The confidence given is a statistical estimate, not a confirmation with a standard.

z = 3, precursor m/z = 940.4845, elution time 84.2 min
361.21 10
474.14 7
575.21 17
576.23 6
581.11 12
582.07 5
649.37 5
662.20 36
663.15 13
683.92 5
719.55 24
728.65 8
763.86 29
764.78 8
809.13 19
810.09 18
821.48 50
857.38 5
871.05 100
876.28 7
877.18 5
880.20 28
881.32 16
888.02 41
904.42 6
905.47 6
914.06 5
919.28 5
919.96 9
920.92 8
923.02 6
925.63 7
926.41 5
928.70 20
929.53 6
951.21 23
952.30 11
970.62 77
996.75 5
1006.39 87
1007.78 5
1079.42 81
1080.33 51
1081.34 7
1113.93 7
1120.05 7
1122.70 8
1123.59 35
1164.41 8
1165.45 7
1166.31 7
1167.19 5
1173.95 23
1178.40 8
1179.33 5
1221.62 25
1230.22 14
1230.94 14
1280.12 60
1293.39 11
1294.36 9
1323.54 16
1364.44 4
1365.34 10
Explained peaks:
- y3+, 361.21
- y4+, 474.14
- y5+, 575.21
- y6+, 662.20
- y7+, 809.13
- y8+, 880.20
- y9+, 951.21
- y10+, 1079.42
- y11+, 1178.40
- y12+, 1293.39
- y13+, 1364.44
- y21++, 1120.05
- b3+, 581.11
- b6+, 876.28
- b9++, 649.37
- b11++, 728.65
- b12++, 763.86
- b13++, 821.48
- b14++, 871.05
- b16++, 970.62
- b17++, 1006.39
- b20++, 1173.95
- b21++, 1230.22
- b22++, 1280.12
- b23++, 1323.54
- b17-H2O++, 996.75
- b19-H2O++, 1113.93
- b20-H2O++, 1164.41
- y5+ isotope, 576.23
- b3+ isotope, 582.07
- y6+ isotope, 663.15
- b6+ isotope, 877.18
- y8+ isotope, 881.32
- y9+ isotope, 952.30
- y10+ isotope, 1080.33
- y11+ isotope, 1179.33
- y12+ isotope, 1294.36
Suggested sequence: (tmt)-HTLPVVC(cam)TC(cam)SAADVQAAFSTIVSR (almost certain)
Modifications: a TMT 6/10/11-plex tag on the N-terminus, carbamidomethylation on C7 and carbamidomethylation on C9 | Error: +0.3 ppm | Bond coverage: 16 of 23 | Protein match: Phosphofurin acidic cluster sorting protein 2 (Pacs2, Q3V3Q7) | Taxon: Mus musculus | Measured neutral mass: 2818.432 Da

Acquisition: Taxon: Mus musculus. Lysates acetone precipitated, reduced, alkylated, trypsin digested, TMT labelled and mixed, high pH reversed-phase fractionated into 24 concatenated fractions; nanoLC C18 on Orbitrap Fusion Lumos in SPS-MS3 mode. Proteins were proteolysed with trypsin. Ion dissociation was performed by CID. The fragment scans are low resolution (about ±0.5 m/z).